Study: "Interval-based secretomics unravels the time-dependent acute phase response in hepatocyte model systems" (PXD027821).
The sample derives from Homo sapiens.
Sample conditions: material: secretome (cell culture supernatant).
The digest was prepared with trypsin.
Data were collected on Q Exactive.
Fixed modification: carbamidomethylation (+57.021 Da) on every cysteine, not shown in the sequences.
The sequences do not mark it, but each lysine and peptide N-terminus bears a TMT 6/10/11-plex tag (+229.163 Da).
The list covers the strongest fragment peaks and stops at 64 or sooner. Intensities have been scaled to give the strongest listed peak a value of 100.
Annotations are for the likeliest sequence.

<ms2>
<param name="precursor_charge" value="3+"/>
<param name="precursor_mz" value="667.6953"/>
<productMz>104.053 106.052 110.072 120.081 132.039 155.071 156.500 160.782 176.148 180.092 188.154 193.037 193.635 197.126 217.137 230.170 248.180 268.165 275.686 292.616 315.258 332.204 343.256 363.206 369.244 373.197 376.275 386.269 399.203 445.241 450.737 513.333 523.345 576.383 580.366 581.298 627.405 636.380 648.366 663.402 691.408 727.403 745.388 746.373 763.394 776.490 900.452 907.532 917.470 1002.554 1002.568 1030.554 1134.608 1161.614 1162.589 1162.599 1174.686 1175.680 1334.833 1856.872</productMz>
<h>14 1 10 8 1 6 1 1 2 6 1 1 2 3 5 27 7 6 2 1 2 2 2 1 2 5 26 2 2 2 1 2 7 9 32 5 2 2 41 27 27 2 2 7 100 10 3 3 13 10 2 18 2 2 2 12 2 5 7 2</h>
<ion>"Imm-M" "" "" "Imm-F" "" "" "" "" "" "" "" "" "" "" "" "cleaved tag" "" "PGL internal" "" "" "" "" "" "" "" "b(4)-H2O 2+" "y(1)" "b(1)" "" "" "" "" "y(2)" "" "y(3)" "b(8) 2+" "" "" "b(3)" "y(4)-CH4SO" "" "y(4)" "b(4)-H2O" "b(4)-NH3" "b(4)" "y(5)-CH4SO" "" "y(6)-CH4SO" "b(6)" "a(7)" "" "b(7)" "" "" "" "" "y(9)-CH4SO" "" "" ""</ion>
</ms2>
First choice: RFDDPGLMLM[Oxidation]GFK [confident, 99%]
Modifications: oxidation on M10; Molecular formula: C85[13C]8H147N19[15N]2O23S2; Precursor mass error: +0.6 ppm; Share of listed intensity explained: 72%; Cleavages seen: 10 of 12; Protein match: X-ray repair cross-complementing protein 6 (XRCC6, P12956); Protein's organism: Homo sapiens; Neutral mass: 2000.064 Da; Stretches of unproven order: F2-D3, P5-G6